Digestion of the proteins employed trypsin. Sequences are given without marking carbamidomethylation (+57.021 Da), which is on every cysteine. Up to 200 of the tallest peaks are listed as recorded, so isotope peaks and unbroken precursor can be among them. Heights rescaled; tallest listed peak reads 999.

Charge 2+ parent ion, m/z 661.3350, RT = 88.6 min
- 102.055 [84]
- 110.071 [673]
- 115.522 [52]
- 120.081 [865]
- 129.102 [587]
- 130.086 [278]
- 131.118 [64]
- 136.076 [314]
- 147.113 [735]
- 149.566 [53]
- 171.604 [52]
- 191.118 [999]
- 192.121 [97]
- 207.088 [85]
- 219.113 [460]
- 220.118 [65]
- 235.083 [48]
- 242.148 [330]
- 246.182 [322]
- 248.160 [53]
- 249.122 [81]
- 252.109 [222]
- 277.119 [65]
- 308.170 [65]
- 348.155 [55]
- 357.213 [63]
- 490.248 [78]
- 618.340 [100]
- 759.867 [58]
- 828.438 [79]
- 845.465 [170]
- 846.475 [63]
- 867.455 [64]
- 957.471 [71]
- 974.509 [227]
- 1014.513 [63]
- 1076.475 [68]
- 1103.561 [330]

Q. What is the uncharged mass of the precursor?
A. Subtract 1.00728 from the m/z and multiply the result by 2: 1320.655 Da.

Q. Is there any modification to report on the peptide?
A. No, nothing to report.

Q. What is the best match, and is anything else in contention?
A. AFEENLKDEVK - confident, 99%

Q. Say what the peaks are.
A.
102.055  immonium E
120.081  immonium F
129.102  y1-18
130.086  y1-17
147.113  y1
191.118  a2
192.121  a2 isotope
219.113  b2
220.118  b2 isotope
246.182  y2
249.122  int FE-28
277.119  int FE
348.155  b3
357.213  y3-18
490.248  y4
618.340  y5
828.438  y7-17
845.465  y7
846.475  y7 isotope
957.471  y8-17
974.509  y8
1076.475  b9
1103.561  y9

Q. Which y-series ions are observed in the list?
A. y1, y2, y4, y5, y7, y8 and y9.